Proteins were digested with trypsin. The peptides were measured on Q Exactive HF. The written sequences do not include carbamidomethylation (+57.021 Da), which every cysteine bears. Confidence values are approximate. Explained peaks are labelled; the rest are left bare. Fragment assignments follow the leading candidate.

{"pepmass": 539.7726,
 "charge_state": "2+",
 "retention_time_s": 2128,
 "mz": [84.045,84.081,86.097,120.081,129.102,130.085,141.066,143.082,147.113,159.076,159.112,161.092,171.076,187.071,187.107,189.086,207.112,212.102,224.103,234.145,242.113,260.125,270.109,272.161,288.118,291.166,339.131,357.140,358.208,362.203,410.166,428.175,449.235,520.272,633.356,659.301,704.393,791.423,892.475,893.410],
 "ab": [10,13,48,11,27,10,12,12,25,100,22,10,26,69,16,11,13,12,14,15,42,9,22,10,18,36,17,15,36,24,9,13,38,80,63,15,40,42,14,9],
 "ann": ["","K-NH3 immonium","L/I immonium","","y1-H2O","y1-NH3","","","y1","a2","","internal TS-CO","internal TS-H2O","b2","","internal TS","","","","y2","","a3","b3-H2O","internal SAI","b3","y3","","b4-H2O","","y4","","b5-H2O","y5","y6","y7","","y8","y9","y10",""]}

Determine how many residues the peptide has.
12 amino acid residues.

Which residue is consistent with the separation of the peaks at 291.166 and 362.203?
Observed 71.037, residue mass 71.037, matched to alanine (A).

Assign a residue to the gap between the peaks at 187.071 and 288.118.
The separation is 101.047, consistent with threonine (T) at residue mass 101.048.

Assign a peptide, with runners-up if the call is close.
1. DATSAIASAGSK	0.99

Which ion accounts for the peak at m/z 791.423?
The signal at m/z 791.423 is annotated y9: the last 9 residues (SAIASAGSK), charge 1+.

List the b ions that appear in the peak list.
b2 and b3.

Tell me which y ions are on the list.
y1, y2, y3, y4, y5, y6, y7, y8, y9 and y10.

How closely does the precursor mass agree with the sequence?
With a calculated m/z of 539.7724, the error comes to +0.4 ppm.